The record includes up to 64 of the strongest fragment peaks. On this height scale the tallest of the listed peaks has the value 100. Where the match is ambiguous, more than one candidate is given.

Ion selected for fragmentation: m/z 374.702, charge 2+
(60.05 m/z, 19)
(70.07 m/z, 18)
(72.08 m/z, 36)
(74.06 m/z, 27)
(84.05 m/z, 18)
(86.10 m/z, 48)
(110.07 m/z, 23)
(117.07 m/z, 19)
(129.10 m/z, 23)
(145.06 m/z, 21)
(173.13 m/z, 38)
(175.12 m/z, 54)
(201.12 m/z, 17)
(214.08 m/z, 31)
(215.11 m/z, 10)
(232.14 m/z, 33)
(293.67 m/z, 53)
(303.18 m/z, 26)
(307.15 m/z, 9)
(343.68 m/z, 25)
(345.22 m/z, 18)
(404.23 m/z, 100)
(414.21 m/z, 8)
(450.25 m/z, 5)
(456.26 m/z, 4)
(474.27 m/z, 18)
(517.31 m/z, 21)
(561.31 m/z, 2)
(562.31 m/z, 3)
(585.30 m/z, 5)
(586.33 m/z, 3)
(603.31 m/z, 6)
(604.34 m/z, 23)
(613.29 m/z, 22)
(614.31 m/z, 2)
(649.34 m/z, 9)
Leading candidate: GSSLTAGR, probability 99%
Molecular formula: C29H53N11O12; Monoisotopic mass: 747.3875 Da; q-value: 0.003
Interpreted peaks: 175.12 (y1), 232.14 (y2), 303.18 (y3), 404.23 (y4), 517.31 (y5), 604.34 (y6), 145.06 (b2), 215.11 (y2-NH3), 586.33 (y6-H2O), 293.67 (y6-H2O^2), 214.08 (b3-H2O), 117.07 (a2), 173.13 (internal-SL-CO), 201.12 (internal-SL), 60.05 (imm. S), 74.06 (imm. T), 86.10 (imm. L/I)

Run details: Taxonomy: Mus musculus. Sample conditions: material: nuclear extract; extract: GFP-trap immunoprecipitate. The digest was prepared with trypsin. Instrument: Q Exactive HF-X, HCD.